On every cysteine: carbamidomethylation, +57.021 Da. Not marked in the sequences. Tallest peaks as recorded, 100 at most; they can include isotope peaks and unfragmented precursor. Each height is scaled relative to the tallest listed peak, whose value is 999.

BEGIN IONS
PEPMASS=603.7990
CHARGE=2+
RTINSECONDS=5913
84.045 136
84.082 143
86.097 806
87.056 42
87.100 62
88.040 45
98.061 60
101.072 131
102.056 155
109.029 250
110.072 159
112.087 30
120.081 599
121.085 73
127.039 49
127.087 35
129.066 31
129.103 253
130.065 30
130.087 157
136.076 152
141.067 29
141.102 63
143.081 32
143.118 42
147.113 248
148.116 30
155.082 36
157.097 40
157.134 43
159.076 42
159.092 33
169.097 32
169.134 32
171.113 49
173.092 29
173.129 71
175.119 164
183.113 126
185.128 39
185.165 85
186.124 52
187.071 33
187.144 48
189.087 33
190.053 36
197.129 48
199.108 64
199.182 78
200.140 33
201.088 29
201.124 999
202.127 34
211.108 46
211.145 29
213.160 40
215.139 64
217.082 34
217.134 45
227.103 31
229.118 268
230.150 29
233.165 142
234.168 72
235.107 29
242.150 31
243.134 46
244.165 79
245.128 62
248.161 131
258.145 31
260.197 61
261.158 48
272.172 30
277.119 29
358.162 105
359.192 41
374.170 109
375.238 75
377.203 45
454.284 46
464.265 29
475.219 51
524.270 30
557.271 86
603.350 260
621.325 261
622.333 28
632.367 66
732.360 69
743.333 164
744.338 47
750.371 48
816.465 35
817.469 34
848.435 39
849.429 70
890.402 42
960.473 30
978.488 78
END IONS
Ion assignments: y1+ = 147.113, y2+ = 248.161, y3+ = 377.203, y4+ = 524.270, y5+ = 621.325, y6+ = 750.371, y7+ = 849.429, y8+ = 978.488, b2+ = 229.118, b3+ = 358.162, y1-H2O+ = 129.103, y1-NH3+ = 130.087, y2-H2O+ = 230.150, y3-H2O+ = 359.192, y6-H2O+ = 732.360, y8-H2O+ = 960.473, b2-H2O+ = 211.108, a1+ = 88.040, a2+ = 201.124, internal-EP-CO = 199.108, internal-IE-CO = 215.139, internal-PF-CO = 217.134, internal-EP = 227.103, internal-IE = 243.134, internal-PF = 245.128, internal-FE = 277.119, internal-EPF = 374.170, internal-PFET = 475.219, imm(E-H2O) = 84.045, imm(K-NH3) = 84.082, imm(L/I) = 86.097, imm(E) = 102.056, imm(F) = 120.081, imm(L/I) isotope = 87.100, imm(F) isotope = 121.085, y1+ isotope = 148.116, a2+ isotope = 202.127, y5+ isotope = 622.333
Interpretation: DIEVEPFETK (almost certain)
Formula: C54H83N11O20 | Precursor mass error: +1.5 ppm | Cleavages seen: 8 of 9 | Organism: Caenorhabditis elegans | Observed mass: 1205.583 Da

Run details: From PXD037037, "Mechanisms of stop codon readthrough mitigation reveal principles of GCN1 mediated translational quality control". Species in the dataset: Caenorhabditis elegans and Homo sapiens. Enzyme: trypsin. Acquired on Q Exactive HF with HCD.